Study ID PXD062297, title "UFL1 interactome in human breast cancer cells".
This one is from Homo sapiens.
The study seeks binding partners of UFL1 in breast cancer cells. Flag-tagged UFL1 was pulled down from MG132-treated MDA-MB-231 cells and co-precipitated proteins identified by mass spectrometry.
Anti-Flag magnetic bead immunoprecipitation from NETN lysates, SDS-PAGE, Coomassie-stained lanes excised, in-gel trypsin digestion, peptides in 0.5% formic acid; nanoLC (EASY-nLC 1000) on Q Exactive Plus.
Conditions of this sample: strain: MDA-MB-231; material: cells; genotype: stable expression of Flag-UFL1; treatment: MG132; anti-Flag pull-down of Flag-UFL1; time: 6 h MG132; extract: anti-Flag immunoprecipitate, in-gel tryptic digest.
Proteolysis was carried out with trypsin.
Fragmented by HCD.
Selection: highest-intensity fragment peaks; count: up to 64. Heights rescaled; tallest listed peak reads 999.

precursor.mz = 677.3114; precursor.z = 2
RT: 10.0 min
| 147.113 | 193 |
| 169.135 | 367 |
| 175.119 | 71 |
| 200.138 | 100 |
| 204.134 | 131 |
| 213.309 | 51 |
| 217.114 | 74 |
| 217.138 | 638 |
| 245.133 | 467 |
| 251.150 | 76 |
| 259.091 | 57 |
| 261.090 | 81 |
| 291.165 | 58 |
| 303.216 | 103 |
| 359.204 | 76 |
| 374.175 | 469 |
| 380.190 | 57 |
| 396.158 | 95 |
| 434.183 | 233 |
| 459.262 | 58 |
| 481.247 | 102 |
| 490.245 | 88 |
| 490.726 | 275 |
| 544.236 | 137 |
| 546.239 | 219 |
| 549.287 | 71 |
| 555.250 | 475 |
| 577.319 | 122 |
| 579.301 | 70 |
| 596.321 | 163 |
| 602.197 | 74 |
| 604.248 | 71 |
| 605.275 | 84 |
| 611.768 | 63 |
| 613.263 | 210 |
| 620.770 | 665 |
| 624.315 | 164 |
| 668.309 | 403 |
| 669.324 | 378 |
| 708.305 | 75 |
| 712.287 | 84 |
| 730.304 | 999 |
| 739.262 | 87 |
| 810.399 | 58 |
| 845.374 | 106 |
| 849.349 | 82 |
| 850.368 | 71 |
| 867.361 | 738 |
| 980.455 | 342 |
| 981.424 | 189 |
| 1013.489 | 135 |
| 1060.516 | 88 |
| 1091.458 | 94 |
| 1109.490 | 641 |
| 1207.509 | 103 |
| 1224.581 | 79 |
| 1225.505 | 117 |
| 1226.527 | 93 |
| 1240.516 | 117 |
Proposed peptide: LMELHGEGSSSGK, carrying a sodium ion in place of a proton (+21.982 Da) at an undetermined site (confidence 90%)
From protein: Small ribosomal subunit protein eS1 (RPS3A, P61247); Location: 228-240
Annotated peaks:
m/z 147.113: y(1)
m/z 204.134: y(2)
m/z 217.138: a(2)
m/z 245.133: b(2)
m/z 251.150: int(LH)
m/z 261.090: int(ME)
m/z 291.165: y(3)
m/z 374.175: b(3)
m/z 434.183: y(9)++
m/z 490.726: y(10)++
m/z 546.239: y(11)-H2O++
m/z 555.250: y(11)++
m/z 596.321: a(5)
m/z 604.248: b(12)++
m/z 611.768: y(12)-H2O++
m/z 620.770: y(12)++
m/z 624.315: b(5)
m/z 668.309: prec-H2O++
m/z 712.287: y(8)-H2O
m/z 730.304: y(8)
m/z 849.349: y(9)-H2O
m/z 867.361: y(9)
m/z 980.455: y(10)
m/z 1091.458: y(11)-H2O
m/z 1109.490: y(11)
m/z 1207.509: b(12)
m/z 1240.516: y(12)